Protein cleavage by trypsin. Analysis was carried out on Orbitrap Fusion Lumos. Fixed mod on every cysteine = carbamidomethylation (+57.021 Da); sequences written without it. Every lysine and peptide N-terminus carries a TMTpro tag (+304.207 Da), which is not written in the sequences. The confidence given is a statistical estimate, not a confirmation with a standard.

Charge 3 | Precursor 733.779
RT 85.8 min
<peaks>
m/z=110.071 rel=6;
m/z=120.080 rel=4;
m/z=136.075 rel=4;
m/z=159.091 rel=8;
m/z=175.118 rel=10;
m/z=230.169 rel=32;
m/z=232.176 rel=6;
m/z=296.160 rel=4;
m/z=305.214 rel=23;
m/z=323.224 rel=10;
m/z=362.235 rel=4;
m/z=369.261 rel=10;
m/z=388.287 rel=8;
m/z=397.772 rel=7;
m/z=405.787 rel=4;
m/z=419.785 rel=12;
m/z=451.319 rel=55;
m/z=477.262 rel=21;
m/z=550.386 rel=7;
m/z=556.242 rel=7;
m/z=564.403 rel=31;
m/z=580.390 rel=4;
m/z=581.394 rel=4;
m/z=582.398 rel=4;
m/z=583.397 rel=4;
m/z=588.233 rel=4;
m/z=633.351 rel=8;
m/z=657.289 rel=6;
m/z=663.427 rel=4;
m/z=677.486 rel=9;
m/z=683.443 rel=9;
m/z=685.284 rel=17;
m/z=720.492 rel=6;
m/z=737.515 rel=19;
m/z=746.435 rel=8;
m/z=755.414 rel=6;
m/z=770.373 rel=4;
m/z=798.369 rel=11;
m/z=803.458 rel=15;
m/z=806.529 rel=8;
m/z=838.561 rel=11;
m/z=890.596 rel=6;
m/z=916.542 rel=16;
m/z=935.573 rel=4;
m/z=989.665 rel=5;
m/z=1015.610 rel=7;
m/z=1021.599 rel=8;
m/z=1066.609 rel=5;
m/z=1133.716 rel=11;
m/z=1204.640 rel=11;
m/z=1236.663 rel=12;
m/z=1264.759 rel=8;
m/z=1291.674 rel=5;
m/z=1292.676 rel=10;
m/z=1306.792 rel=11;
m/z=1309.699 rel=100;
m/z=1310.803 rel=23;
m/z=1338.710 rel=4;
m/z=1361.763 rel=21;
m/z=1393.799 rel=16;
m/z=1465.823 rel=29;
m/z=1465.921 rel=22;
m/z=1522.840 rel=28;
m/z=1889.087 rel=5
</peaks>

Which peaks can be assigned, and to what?
296.160 → internal TPP
305.214 → intact tag
369.261 → b1(2+)
419.785 → b2(2+)
451.319 → y1
556.242 → internal PPTME
564.403 → y2
588.233 → internal PTMEE
677.486 → y3
685.284 → internal PPTMEE
737.515 → b1
806.529 → y4
838.561 → b2
935.573 → y5
1066.609 → y6
1133.716 → b5
1264.759 → b6
1361.763 → y9
1393.799 → b7
1522.840 → b8

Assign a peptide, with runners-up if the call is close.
{"KTPPTMEEILK": "99%"}

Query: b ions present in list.
b1, b2, b5, b6, b7 and b8.

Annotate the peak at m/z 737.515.
The signal at m/z 737.515 is annotated b1: the first residue (K), charge 1+.

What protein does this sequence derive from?
NADH dehydrogenase [ubiquinone] 1 alpha subcomplex assembly factor 2 (Ndufaf2, Q59J78), residues 80 to 90.